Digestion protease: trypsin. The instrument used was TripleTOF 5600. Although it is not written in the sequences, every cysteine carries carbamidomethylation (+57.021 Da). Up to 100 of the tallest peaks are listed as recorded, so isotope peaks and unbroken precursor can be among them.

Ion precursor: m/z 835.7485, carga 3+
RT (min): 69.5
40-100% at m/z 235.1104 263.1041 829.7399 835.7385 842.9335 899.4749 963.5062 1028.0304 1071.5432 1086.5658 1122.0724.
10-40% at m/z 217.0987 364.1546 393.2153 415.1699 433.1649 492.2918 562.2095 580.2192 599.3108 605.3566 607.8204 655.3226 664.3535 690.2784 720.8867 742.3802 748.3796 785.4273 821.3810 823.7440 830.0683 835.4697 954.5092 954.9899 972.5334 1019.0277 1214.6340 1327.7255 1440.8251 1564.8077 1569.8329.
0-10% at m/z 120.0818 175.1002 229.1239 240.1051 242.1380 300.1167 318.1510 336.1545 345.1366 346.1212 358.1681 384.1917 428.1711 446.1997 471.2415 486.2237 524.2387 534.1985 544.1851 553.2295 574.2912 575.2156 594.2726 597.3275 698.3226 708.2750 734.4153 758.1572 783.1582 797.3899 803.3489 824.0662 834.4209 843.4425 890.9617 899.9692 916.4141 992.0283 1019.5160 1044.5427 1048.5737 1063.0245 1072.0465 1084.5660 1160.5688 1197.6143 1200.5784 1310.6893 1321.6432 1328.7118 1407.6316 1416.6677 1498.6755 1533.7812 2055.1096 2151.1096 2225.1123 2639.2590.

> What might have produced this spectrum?
1. DFTSEQIDEILQNHTEIVFAR [confident]

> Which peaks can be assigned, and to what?
1071.54 [y18++]; 899.47 [y15++]; 1122.07 [y19++]; 963.51 [y16++]; 842.93 [y14++]; 1028.03 [y17++]; 235.11 [a2]; 263.10 [b2]; 829.74 [precursor-H2O+++]; 1086.57 [y9]; 1327.73 [y11]; 1214.63 [y10]; 785.43 [y13++]; 364.15 [b3]; 954.99 [y16-NH3++]; 664.35 [y11++]; 972.53 [y8]; 748.38 [y19+++]; 562.21 [b5-H2O]; 821.38 [b7]; 1019.03 [y17-H2O++]; 492.29 [y4]; 954.51 [y8-H2O]; 580.22 [b5]; 1569.83 [y13]; 433.16 [b4-H2O]; 607.82 [y10++]; 720.89 [y12++]; 690.28 [b6-H2O]; 599.31 [y10-NH3++]; 830.07 [precursor-H2O+++ M+1]; 734.42 [y6]; 803.35 [b7-H2O]; 2225.11 [y19-H2O]; 843.44 [y14++ M+1]; 1019.52 [y17-NH3++]; 890.96 [y15-NH3++]; 708.28 [b6]; 471.24 [internal-IDEI]; 1063.02 [y18-NH3++]; 1072.05 [y18++ M+1]; 899.97 [y15++ M+1]; 336.15 [a3]; 1197.61 [y10-NH3]; 1310.69 [y11-NH3]; 120.08 [F immonium]